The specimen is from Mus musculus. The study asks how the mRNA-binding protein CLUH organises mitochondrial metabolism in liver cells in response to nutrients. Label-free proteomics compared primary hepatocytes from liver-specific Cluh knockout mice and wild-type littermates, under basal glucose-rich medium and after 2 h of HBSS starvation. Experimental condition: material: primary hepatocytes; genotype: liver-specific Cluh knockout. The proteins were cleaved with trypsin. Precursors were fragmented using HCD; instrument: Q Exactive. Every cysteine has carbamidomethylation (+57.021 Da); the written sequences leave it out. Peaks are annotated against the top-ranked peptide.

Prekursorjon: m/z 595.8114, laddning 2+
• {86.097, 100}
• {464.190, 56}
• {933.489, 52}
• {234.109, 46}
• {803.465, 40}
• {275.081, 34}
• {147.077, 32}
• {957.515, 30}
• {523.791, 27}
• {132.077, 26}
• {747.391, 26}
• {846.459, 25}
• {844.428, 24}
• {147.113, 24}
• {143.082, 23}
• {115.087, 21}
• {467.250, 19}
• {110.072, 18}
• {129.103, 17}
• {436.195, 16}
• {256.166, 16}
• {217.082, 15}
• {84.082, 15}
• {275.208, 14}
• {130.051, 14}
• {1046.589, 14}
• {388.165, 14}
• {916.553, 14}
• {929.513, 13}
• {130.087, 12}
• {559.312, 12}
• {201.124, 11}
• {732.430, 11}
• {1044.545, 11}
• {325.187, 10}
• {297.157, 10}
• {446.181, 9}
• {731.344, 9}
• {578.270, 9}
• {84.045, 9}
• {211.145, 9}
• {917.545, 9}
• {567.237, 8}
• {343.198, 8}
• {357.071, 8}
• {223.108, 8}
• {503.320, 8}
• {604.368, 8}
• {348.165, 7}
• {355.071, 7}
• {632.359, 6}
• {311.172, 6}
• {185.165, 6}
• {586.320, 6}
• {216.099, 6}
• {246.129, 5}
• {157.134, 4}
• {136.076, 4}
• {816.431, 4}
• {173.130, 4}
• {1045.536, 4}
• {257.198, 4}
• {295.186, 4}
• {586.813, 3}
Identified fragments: 147.113 is y1, 503.320 is y5, 604.368 is y6, 732.430 is y7, 803.465 is y8, 916.553 is y9, 275.081 is b2, 388.165 is b3, 129.103 is y1-H2O, 130.087 is y1-NH3, 586.813 is parent-H2O^2, 84.045 is Imm-Q-NH3, 84.082 is Imm-K-NH3, 86.097 is Imm-L/I
Likeliest peptide: NCIAQTSAVVK
Confidence in the match: good, 90%
Elemental formula: C49H87N15O17S | Mass error: -3.6 ppm | Explained intensity: 30% | Bonds covered: 6 of 10 | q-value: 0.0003 | Precursor neutral mass: 1189.608 Da | Order not fixed by the main ion series: N1-C2, S7-V10